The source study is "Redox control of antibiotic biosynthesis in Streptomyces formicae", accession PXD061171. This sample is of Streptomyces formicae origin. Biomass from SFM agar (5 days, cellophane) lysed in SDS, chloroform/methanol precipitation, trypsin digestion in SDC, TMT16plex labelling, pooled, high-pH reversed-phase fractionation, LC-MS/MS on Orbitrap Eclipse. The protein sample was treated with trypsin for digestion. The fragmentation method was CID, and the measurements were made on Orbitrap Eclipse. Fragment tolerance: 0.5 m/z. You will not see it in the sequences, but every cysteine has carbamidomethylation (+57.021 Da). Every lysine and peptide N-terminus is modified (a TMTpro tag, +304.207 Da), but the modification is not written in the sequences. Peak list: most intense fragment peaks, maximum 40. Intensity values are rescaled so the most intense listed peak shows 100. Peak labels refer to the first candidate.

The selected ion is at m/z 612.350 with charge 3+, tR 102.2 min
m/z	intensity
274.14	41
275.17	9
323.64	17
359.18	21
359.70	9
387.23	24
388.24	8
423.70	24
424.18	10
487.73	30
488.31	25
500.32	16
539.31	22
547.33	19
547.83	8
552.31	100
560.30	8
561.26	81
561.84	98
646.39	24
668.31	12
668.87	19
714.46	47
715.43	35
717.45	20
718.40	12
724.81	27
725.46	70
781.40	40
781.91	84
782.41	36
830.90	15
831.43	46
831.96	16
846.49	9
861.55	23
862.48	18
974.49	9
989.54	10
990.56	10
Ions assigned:
274.14 y2
387.23 y3
500.32 y4
714.46 y6
861.55 y7
989.54 y8
560.30 y9^2+
547.33 b2
646.39 b3
717.45 b4
846.49 b5
974.49 b6
487.73 b6^2+
561.26 b7^2+
668.31 b9^2+
724.81 b10^2+
781.91 b11^2+
831.43 b12^2+
552.31 b7-18^2+
388.24 y3 isotope
718.40 b4 isotope
Rank 1: QNVAEQFVDILVR
Probability correct: 99%
Next best: none
Molecular formula: C76[13C]7H136N20[15N]2O24; Monoisotopic mass: 1834.0273 Da; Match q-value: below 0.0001; From protein: Pyruvate oxidase [ubiquinone, cytochrome] (KY5_6387, A0A291QIY2); Location: 4-16